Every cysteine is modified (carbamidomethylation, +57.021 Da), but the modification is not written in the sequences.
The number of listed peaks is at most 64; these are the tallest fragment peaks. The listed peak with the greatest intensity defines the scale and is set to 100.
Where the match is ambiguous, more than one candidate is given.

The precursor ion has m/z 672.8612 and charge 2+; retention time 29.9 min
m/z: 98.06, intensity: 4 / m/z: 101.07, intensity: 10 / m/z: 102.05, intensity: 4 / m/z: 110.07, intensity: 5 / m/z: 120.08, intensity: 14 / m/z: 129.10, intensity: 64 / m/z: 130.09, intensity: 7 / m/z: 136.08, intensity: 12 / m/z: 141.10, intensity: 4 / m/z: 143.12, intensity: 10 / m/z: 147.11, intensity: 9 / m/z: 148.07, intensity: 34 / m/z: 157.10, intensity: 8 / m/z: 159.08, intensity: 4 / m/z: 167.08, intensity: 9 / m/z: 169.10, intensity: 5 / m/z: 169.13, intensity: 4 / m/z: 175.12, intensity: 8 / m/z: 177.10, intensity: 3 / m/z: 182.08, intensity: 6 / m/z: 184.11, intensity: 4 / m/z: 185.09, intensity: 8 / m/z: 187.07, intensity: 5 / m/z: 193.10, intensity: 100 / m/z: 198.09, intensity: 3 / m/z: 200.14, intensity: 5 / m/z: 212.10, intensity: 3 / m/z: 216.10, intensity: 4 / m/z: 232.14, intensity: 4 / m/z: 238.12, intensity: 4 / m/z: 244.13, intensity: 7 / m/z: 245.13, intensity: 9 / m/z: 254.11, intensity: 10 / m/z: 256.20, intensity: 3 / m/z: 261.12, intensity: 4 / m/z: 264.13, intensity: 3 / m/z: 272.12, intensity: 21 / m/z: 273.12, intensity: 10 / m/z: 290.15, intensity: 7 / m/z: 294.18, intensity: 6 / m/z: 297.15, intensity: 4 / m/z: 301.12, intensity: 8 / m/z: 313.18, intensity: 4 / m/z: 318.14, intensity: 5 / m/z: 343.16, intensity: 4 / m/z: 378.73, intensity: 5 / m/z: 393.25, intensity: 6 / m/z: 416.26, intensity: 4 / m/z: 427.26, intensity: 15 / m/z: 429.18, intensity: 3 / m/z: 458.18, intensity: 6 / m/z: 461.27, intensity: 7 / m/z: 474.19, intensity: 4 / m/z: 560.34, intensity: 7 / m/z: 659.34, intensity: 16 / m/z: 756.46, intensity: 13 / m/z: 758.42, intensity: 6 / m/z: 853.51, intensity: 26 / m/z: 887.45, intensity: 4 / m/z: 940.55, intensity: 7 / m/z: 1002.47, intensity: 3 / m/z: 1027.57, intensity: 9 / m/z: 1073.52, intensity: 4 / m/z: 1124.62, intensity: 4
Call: GYPSSPPVVNTVK
Confidence: confident, 99%
Modified residues: none
Chemical formula: C61H97N15O19
Theoretical neutral mass: 1343.7085 Da
Intensity explained: 56%
Backbone bonds with an ion: 8 of 12
Measured neutral mass: 1343.708 Da
Specificity: one end was not made by the enzyme
Order taken from the database: G1-Y2, P7-V8, N10-V12
Fragment annotation:
* 129.10 = y1-18
* 130.09 = y1-17
* 136.08 = imm(Y)
* 147.11 = y1
* 193.10 = a2
* 254.11 = internal PSS-18
* 272.12 = internal PSS
* 290.15 = a3
* 294.18 = internal PPV
* 313.18 = internal VVN
* 318.14 = b3
* 378.73 = y7^2
* 393.25 = internal PPVV
* 427.26 = y8^2
* 461.27 = y4
* 474.19 = b5-18
* 560.34 = y5
* 756.46 = y7
* 853.51 = y8
* 940.55 = y9
* 1027.57 = y10
* 1124.62 = y11

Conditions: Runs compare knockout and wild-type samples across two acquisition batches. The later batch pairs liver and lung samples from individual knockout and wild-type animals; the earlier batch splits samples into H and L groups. Proteolysis was carried out with trypsin. Fragmentation mode: HCD.